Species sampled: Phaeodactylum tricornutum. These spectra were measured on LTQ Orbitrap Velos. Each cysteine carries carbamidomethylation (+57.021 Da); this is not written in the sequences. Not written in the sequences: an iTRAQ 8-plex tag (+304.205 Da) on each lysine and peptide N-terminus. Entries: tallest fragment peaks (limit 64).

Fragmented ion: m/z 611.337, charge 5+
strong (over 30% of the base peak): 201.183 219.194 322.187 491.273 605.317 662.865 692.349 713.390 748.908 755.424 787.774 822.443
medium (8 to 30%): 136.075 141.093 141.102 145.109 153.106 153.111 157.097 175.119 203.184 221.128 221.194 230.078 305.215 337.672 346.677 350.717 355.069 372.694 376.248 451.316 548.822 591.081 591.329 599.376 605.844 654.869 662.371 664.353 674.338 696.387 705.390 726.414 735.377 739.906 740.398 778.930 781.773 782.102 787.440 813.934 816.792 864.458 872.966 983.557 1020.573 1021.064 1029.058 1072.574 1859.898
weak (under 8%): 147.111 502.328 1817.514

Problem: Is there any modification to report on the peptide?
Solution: No reportable modification.

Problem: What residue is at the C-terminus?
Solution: R (arginine).

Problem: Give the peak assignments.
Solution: y1+ +R = 175.119 | y2+ +F = 322.187 | y5+ +NKD = 983.557 | y6++ +I = 548.822 | y7++ +N = 605.844 | y8++ +N = 662.865 | y9++ +T = 713.390 | y10++ +A = 748.908 | y11++ +F = 822.443 | y12++ +T = 872.966 | y13+++ +K = 726.414 | y14+++ +S = 755.424 | y15+++ +P = 787.774 | y16+++ +S = 816.792 | b1+ +A = 376.248 | b2+ +D = 491.273 | b3+ +N = 605.317 | b4+ +S = 692.349 | b7++ +PSK = 654.869 | b8++ +T = 705.390 | b9++ +F = 778.930 | y10-H2O++ = 739.906 | y10-NH3++ = 740.398 | y11-NH3++ = 813.934 | y12-NH3++ = 864.458 | b4-H2O+ = 674.338 | b8-H2O++ = 696.387 | a4+ = 664.353 | DN internal = 230.078 | NKD internal = 662.371 | intact tag = 305.215

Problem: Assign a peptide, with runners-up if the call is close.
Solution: ADNSPSKTFATNNINKDFR - very high